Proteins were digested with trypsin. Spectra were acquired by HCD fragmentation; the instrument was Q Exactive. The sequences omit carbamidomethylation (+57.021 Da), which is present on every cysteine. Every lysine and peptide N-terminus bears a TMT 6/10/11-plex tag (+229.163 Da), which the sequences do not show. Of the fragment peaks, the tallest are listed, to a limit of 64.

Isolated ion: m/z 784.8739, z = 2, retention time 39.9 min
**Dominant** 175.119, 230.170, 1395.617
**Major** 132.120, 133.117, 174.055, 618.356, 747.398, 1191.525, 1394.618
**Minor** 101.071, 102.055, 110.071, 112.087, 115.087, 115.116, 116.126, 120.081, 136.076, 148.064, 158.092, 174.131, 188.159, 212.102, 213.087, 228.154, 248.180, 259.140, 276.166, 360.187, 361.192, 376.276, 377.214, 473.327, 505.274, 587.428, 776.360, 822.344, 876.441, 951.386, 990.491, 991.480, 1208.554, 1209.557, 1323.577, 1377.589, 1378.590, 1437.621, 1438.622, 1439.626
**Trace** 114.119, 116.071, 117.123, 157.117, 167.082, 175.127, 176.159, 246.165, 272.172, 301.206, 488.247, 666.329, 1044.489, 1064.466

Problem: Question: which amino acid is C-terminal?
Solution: R, arginine.

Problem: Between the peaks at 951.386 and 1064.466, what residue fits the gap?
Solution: Here the gap is 113.080, a match for leucine or isoleucine (L/I) with its residue mass of 113.084.

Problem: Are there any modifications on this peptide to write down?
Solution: Yes, namely oxidation on M1.

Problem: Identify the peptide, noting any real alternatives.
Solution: M[Oxidation]QLEEQSSESR (90%)

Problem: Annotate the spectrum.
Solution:
imm. Q	101.071
imm. E	102.055
imm. R-NH3	112.087
y1-NH3	158.092
y1	175.119
intact tag	230.170
b2-NH3	488.247
b2	505.274
b3	618.356
b4	747.398
precursor-NH3 2+	776.360
y7	822.344
b5	876.441
y8	951.386
y9	1064.466
b10-NH3	1377.589
b10-NH3 M+1	1378.590
b10	1394.618
b10 M+1	1395.617

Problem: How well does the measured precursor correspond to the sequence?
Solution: The calculated m/z is 784.8748, so the error is -1.2 ppm.

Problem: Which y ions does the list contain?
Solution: y1, y7, y8 and y9.